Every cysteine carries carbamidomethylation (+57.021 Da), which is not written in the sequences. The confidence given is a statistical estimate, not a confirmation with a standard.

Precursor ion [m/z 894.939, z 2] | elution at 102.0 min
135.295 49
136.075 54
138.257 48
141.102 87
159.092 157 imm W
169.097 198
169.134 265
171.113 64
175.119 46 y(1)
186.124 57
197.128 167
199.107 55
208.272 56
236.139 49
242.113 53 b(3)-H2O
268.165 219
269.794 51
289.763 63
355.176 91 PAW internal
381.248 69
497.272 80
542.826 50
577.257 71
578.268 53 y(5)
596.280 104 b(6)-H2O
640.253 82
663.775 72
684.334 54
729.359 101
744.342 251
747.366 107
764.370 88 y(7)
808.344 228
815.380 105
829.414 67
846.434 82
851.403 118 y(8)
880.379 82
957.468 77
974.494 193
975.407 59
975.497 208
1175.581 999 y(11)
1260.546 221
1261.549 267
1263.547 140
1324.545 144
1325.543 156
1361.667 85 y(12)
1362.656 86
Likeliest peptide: TSAPAWPNLSSVCVSGR - strong
PTMs: only the fixed ones
Theoretical neutral mass: 1787.8625 Da
Matched intensity: 28%
Bond coverage: 6 of 16
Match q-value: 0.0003
Source protein: Triokinase/FMN cyclase (TKFC, A0A671VJH6)
Organism: Sparus aurata
Observed mass: 1787.863 Da

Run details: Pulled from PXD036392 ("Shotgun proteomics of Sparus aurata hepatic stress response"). The sample derives from Sparus aurata. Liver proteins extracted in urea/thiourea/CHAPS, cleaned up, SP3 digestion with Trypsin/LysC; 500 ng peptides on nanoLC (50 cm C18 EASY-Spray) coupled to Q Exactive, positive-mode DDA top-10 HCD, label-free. Sample conditions: material: liver; trial: net handling; time: 45 days. The digestion used trypsin. MS used: Q Exactive.